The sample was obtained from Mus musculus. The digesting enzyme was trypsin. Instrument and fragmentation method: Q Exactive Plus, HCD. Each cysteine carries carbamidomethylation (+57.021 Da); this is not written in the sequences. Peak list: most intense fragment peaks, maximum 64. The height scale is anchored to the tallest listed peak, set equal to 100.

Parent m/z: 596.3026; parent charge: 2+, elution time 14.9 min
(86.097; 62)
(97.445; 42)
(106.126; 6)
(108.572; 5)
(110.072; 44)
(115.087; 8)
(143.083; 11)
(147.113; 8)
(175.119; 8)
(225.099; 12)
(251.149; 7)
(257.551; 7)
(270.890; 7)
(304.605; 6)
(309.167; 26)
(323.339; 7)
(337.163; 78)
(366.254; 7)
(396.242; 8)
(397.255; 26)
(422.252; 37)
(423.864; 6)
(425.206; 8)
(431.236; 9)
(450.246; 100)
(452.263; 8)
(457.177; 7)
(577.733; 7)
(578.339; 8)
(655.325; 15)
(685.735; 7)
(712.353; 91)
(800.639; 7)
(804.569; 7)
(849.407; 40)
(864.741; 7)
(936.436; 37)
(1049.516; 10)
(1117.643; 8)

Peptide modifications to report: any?
Negative.

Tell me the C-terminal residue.
Arginine (R)

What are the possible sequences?
- AALSHGSHQQR 99%

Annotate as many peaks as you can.
- 86.10: immonium L/I
- 110.07: immonium H
- 115.09: a2
- 143.08: b2
- 175.12: y1
- 225.10: int SH
- 425.21: y7++
- 431.24: y3
- 655.33: y5
- 712.35: y6
- 849.41: y7
- 936.44: y8
- 1049.52: y9

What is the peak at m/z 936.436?
The ion y8 accounts for m/z 936.436: the last 8 residues (SHGSHQQR), charge 1+.

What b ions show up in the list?
b2.